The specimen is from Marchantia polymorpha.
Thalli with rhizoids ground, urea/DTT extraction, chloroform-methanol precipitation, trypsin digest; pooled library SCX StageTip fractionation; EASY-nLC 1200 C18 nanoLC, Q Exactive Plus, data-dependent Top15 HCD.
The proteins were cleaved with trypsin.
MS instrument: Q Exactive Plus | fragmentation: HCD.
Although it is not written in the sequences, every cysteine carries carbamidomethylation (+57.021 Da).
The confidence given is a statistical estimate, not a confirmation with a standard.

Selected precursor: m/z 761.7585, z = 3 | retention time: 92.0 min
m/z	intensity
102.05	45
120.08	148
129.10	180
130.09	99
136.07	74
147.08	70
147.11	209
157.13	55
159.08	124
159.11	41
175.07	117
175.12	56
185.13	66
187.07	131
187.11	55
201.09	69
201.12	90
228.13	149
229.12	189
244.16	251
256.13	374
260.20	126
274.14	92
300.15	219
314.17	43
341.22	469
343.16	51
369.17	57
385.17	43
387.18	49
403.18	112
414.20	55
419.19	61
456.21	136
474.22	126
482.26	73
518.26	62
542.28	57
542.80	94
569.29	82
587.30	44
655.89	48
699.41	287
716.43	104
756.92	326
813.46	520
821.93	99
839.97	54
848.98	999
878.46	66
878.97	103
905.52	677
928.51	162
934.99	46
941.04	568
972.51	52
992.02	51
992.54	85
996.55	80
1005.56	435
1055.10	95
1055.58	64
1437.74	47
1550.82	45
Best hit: SSVEALALDSILRPDASGAGLLK
How sure: 99%
Close rivals: none
Molecular formula: C99H171N27O34 | Calculated mass: 2282.2482 Da | Share of listed intensity explained: 77% | Bond coverage: 14 of 22 | Protein match: protein-serine/threonine phosphatase (AXG93_2886s1260, A0A176WPF6) | Precursor neutral mass: 2282.254 Da | Order not shown by the fragments: P14-D15, A16-L21
Annotation:
102.05	45	E immonium
120.08	148	unassigned
129.10	180	y1-H2O
130.09	99	y1-NH3
136.07	74	unassigned
147.08	70	a2
147.11	209	y1
157.13	55	int. AL-CO
159.08	124	int. AS
159.11	41	int. SV-CO
175.07	117	b2
175.12	56	unassigned
185.13	66	int. AL
187.07	131	int. DA
187.11	55	int. SV
201.09	69	int. EA
201.12	90	int. SI
228.13	149	unassigned
229.12	189	int. VE
244.16	251	unassigned
256.13	374	b3-H2O
260.20	126	y2
274.14	92	b3
300.15	219	int. VEA
314.17	43	int. EAL
341.22	469	unassigned
343.16	51	unassigned
369.17	57	unassigned
385.17	43	b4-H2O
387.18	49	int. SVEA
403.18	112	b4
414.20	55	unassigned
419.19	61	unassigned
456.21	136	b5-H2O
474.22	126	b5
482.26	73	unassigned
518.26	62	unassigned
542.28	57	unassigned
542.80	94	y11²⁺
569.29	82	b6-H2O
587.30	44	b6
655.89	48	y13²⁺
699.41	287	y14²⁺
716.43	104	y8
756.92	326	y15²⁺
813.46	520	y16²⁺
821.93	99	unassigned
839.97	54	y17-H2O²⁺
848.98	999	y17²⁺
878.46	66	unassigned
878.97	103	unassigned
905.52	677	y18²⁺
928.51	162	y10
934.99	46	unassigned
941.04	568	y19²⁺
972.51	52	unassigned
992.02	51	unassigned
992.54	85	unassigned
996.55	80	y20-H2O²⁺
1005.56	435	y20²⁺
1055.10	95	y21²⁺
1055.58	64	unassigned
1437.74	47	unassigned
1550.82	45	unassigned